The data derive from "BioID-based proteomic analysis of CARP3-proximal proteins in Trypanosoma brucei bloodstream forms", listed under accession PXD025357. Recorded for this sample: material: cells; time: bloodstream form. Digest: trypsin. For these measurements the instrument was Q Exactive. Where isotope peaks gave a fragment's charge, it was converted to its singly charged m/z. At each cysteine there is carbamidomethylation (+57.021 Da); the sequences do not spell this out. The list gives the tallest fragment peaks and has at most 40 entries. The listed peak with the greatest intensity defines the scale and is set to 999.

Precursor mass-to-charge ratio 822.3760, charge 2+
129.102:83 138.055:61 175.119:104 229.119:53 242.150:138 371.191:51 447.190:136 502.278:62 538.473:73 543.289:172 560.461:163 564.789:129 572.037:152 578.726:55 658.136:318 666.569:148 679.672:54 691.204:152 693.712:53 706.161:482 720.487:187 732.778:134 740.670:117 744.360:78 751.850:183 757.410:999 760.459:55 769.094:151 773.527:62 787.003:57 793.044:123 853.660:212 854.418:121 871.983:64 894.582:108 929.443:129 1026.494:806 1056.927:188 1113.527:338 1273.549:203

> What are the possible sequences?
AAVECSPGQSNPAAER [high]

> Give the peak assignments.
y(10) 1026.494, y(11) 1113.527, y(12) 1273.549, y(5) 543.289, b(3) 242.150, y(9) 929.443, y(8)-H2O 854.418, y(1) 175.119, y(7) 744.360, b(4) 371.191